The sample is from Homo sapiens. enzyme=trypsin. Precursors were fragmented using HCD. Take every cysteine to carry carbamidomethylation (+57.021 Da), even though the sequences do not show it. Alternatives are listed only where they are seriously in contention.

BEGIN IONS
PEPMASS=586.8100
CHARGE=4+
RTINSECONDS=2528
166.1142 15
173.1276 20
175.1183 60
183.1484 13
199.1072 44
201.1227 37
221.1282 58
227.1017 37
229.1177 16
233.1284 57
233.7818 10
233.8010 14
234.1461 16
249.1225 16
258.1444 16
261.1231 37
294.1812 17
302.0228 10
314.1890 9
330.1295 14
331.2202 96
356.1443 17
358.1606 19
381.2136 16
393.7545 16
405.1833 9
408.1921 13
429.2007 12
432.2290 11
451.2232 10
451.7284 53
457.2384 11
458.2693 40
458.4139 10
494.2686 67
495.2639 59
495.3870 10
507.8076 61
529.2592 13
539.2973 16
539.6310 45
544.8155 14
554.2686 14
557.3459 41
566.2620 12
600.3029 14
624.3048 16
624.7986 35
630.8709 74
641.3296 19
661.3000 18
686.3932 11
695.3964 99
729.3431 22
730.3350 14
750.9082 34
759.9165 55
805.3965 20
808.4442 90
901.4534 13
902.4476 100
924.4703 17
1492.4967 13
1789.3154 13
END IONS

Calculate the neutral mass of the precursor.
2343.211 Da, the result of (m/z minus 1.00728) times 4.

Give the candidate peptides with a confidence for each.
[+43.0058]-KVEEAEPEEFVVEKVLDRR
Confidence in the match: near certain, 99%

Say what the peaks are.
166.1142 -> y2^2 | 175.1183 -> y1 | 199.1072 -> internal EP-28 | 201.1227 -> internal VE-28 | 227.1017 -> internal EP | 229.1177 -> internal VE | 258.1444 -> internal EK | 314.1890 -> y2-17 | 330.1295 -> internal EEA | 331.2202 -> y2 | 356.1443 -> internal EPE | 358.1606 -> internal VEE | 393.7545 -> y6^2 | 405.1833 -> b7-17^2 | 429.2007 -> internal VEEA | 458.2693 -> y7^2 | 507.8076 -> y8^2 | 529.2592 -> b4 | 539.2973 -> y13^3 | 557.3459 -> y9^2 | 600.3029 -> b5 | 630.8709 -> y10^2 | 686.3932 -> y11-18^2 | 695.3964 -> y11^2 | 729.3431 -> b6 | 750.9082 -> y12-18^2 | 759.9165 -> y12^2 | 808.4442 -> y13^2

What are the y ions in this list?
y1, y2, y6, y7, y8, y9, y10, y11, y12 and y13.

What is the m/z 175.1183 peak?
You are looking at y1 at m/z 175.1183, which corresponds to the last residue (R), charge 1+.

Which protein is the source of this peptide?
Chromobox protein homolog 3 (CBX3, Q13185), residues 21 to 39.

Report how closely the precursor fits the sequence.
The deviation from the calculated m/z of 586.8090 is +1.6 ppm.